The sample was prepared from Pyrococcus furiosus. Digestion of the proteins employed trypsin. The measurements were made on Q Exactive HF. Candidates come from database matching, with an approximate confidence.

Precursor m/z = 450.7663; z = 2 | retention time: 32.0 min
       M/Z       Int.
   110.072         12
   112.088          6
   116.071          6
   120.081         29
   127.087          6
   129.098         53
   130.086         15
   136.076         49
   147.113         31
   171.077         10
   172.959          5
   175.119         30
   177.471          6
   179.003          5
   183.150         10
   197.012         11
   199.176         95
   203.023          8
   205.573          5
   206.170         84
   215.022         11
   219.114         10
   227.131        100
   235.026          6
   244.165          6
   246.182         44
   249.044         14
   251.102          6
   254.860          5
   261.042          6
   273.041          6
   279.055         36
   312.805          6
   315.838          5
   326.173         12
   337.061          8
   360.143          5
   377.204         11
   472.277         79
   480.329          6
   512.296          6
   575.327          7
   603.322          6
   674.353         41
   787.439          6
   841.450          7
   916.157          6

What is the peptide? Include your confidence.
LLAMPEVK 99%

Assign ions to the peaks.
472.277 is y4 | 246.182 is y2 | 674.353 is y6 | 147.113 is y1 | 130.086 is y1-NH3 | 326.173 is internal-PEV | 787.439 is y7 | 603.322 is y5

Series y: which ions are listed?
y1, y2, y4, y5, y6 and y7.